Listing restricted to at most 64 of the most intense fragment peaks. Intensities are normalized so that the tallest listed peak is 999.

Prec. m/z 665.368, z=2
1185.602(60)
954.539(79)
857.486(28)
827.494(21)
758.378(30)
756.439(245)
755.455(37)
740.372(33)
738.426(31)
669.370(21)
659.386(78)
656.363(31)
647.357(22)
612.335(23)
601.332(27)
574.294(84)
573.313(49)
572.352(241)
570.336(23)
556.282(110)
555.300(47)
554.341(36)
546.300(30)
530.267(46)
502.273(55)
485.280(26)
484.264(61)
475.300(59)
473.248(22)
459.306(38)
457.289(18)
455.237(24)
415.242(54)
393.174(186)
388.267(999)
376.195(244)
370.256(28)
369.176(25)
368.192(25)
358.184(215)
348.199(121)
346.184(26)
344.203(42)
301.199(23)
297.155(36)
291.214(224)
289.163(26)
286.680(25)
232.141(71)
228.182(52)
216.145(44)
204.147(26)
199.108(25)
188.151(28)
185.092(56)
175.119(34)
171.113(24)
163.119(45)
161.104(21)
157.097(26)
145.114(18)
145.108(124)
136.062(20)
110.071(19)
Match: [+144.1021]-SGSPTPSPSPK[+144.1021] 0.99
Modified residues: an iTRAQ 4-plex tag on the N-terminus and an iTRAQ 4-plex tag on K11 | Calculated monoisotopic mass: 1328.7180 Da | Cleavages seen: 10 of 10 | Protein: Glutamine synthetase (Glul, A0ABJ3FL53)
Assigned peaks: y1 291.214; y2 388.267; y3 475.300; y4 572.352; y5 659.386; y6 756.439; y7 857.486; y8 954.539; b1 232.141; b2 289.163; b3 376.195; b4 473.248; b5 574.294; b7 758.378; y2-H2O 370.256; y3-H2O 457.289; y4-H2O 554.341; y6-H2O 738.426; b3-H2O 358.184; b4-H2O 455.237; b5-H2O 556.282; b7-H2O 740.372; a1 204.147; a3 348.199; a5 546.300; parent-H2O++ 656.363; SP-CO internal 157.097; PT-CO internal 171.113; SP internal 185.092; PT internal 199.108; PSPS internal 369.176; intact tag 145.108

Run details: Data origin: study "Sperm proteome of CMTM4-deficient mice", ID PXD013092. Organism: Mus musculus. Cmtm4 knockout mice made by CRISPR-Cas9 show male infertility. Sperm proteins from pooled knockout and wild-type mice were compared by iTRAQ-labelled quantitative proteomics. The sample: material: sperm; itraq mix: Cmtm4 knockout and wild type. The protease here was trypsin. Spectrometer: Q Exactive.